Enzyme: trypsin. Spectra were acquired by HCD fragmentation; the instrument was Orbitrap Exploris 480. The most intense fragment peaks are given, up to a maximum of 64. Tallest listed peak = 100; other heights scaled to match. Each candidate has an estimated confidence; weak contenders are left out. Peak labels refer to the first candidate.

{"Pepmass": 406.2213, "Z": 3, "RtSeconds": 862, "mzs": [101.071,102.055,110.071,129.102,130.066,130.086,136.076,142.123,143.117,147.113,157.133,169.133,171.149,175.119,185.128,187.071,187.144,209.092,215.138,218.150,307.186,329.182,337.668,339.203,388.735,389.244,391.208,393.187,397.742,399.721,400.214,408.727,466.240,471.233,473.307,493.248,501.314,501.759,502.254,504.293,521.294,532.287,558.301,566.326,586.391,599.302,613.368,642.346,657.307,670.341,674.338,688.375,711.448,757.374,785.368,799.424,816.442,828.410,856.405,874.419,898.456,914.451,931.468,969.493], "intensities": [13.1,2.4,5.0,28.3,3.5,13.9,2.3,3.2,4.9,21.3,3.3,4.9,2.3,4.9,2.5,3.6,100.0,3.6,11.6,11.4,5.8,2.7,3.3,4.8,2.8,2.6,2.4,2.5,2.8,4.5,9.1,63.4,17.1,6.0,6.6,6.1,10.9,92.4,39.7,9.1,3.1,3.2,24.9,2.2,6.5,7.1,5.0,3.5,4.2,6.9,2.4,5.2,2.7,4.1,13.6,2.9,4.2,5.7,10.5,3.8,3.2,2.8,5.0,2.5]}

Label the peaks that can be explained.
a2 = 187.144, y8++ = 501.759, y6++ = 408.727, y1-H2O = 129.102, y9++ = 558.301, y1 = 147.113, y7++ = 466.240, y1-NH3 = 130.086, immonium Q = 101.071, b2 = 215.138, y2 = 218.150, precursor-H2O+++ = 400.214, internal-QRWQ = 599.302, y8-NH3++ = 493.248, internal-ADQR = 471.233, y7 = 931.468, y6 = 816.442, internal-AD = 187.071, internal-LA-CO = 157.133, y4 = 532.287, y6-NH3 = 799.424, y7-NH3 = 914.451, y3-NH3 = 329.182, internal-LA = 185.128

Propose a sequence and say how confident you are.
TLADQRWQAK [99%]